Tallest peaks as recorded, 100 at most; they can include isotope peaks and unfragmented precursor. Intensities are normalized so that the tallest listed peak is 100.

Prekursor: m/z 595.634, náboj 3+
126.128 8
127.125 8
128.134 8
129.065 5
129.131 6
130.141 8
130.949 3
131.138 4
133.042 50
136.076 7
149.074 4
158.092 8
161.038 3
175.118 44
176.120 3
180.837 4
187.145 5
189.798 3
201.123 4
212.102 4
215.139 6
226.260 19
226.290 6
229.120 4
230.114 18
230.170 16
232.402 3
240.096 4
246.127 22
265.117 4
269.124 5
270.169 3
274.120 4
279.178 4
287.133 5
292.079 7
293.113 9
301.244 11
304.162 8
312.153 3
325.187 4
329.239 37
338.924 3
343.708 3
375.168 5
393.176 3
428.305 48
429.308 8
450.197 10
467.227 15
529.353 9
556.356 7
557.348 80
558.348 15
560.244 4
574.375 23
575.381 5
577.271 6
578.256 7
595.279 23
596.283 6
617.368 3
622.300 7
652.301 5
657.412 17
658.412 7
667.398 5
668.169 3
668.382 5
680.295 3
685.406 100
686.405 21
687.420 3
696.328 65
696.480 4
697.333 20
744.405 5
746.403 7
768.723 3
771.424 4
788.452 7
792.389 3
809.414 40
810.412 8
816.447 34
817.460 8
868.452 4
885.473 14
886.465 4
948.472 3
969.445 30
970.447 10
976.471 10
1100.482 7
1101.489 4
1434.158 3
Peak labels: [(175.118, "y1 +R"), (304.162, "y2 +E"), (467.227, "y3 +Y"), (696.328, "y5 +TQ"), (809.414, "y6 +I"), (969.445, "y7 +C[+57.0215]"), (1100.482, "y8 +M"), (329.239, "b1 +[+229.1629]-V"), (428.305, "b2 +V"), (557.348, "b3 +E"), (685.406, "b4 +Q"), (816.447, "b5 +M"), (976.471, "b6 +C[+57.0215]"), (158.092, "y1-NH3"), (287.133, "y2-NH3"), (450.197, "y3-NH3"), (577.271, "y4-H2O"), (578.256, "y4-NH3"), (792.389, "y6-NH3"), (667.398, "b4-H2O"), (668.382, "b4-NH3"), (301.244, "a1"), (529.353, "a3"), (657.412, "a4"), (788.452, "a5"), (187.145, "internal IT-CO"), (201.123, "internal VE-CO"), (212.102, "internal TQ-H2O"), (215.139, "internal IT"), (229.120, "internal VE"), (230.114, "internal TQ"), (246.127, "internal C[+57.0215]I-CO"), (265.117, "internal YE-CO"), (274.120, "internal C[+57.0215]I"), (292.079, "internal MC[+57.0215]"), (293.113, "internal YE"), (375.168, "internal C[+57.0215]IT"), (393.176, "internal TQY"), (133.042, "Imm-C(cam)"), (136.076, "Imm-Y"), (230.170, "tag ion"), (126.128, "tag reporter"), (127.125, "tag reporter"), (128.134, "tag reporter"), (129.131, "tag reporter"), (130.141, "tag reporter"), (131.138, "tag reporter"), (176.120, "y1 isotope"), (429.308, "b2 isotope"), (558.348, "b3 isotope"), (658.412, "a4 isotope"), (686.405, "b4 isotope"), (697.333, "y5 isotope"), (810.412, "y6 isotope"), (970.447, "y7 isotope"), (1101.489, "y8 isotope")]
Proposed peptide: [+229.1629]-VVEQMC[+57.0215]ITQYER, 99%
Modifications: a TMT 6/10/11-plex tag on the N-terminus and carbamidomethylation on C6 | Chemical formula: C73[13C]4H126N19[15N]O24S2 | Protein: Major prion protein (PRNP, P04156) | Protein's organism: Homo sapiens | Measured neutral mass: 1783.880 Da

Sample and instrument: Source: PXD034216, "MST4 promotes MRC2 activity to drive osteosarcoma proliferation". Organism: Homo sapiens. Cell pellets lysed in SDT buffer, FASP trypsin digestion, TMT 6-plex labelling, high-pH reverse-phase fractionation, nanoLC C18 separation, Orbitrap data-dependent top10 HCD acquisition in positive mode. Experimental condition: strain: SaOS-2; material: osteosarcoma cells; tmt mix: MST4 overexpression and empty vector control, three replicates each. Cleaved with trypsin. Peptides were fragmented with HCD and the spectra were recorded on Orbitrap Fusion.